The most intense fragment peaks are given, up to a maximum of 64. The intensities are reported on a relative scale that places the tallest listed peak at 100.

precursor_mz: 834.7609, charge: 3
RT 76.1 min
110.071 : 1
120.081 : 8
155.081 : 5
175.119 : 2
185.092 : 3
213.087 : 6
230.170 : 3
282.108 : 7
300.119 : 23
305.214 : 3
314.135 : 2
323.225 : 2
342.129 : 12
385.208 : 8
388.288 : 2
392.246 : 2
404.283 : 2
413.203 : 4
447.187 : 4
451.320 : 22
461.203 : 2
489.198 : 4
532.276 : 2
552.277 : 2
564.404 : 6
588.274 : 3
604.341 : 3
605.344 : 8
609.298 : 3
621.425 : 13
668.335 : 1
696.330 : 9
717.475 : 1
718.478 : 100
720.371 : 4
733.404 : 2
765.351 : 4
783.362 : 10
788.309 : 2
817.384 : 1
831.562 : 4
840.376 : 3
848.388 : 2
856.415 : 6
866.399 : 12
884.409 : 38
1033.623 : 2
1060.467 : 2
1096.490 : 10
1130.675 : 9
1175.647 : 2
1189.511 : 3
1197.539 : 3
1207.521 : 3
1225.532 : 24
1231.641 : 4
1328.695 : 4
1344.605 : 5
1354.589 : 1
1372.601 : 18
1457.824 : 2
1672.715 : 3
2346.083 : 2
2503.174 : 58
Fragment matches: 120.081 -> F immonium, 155.081 -> internal PG, 185.092 -> internal PS, 213.087 -> internal PD, 282.108 -> internal PSD-H2O, 300.119 -> internal PSD, 305.214 -> intact tag, 314.135 -> internal TPD, 342.129 -> internal PDE, 392.246 -> b1, 413.203 -> internal PSDI, 447.187 -> internal FPSD, 451.320 -> y1, 461.203 -> internal EFPS, 489.198 -> internal PDEF, 552.277 -> b2, 564.404 -> y2, 609.298 -> b3, 621.425 -> y3, 668.335 -> a4, 696.330 -> b4, 718.478 -> y4, 765.351 -> b5-H2O, 783.362 -> b5, 831.562 -> y5, 856.415 -> a6, 866.399 -> b6-H2O, 884.409 -> b6, 1033.623 -> y7, 1096.490 -> b8, 1130.675 -> y8, 1197.539 -> a9, 1207.521 -> b9-H2O, 1225.532 -> b9, 1344.605 -> a10, 1354.589 -> b10-H2O, 1372.601 -> b10
Leading candidate: [TMTpro]-SC[Carbamidomethyl]GSSTPDEFPSDIPGIK[TMTpro], probability 0.99
Mods: a TMTpro tag on the N-terminus, carbamidomethylation on C2 and a TMTpro tag on K18; Mass error: +0.1 ppm; Bond coverage: 15 of 17; Protein: Eukaryotic translation initiation factor 2 subunit 3, Y-linked (Eif2s3y, C9WPN6); Position in protein: 104-121; Precursor neutral mass: 2501.261 Da

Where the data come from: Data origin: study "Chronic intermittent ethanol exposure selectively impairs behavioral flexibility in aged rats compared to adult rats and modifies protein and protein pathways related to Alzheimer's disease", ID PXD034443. Species sampled: Rattus norvegicus. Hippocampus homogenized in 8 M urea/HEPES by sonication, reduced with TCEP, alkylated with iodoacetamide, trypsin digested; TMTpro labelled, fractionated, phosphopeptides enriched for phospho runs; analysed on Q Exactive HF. Sample conditions: material: hippocampus; time: young adult (8 weeks old at start); tmt mix: ethanol gavage and water gavage rats; fraction: 20. Protease for the digest: trypsin. Recorded on Q Exactive HF.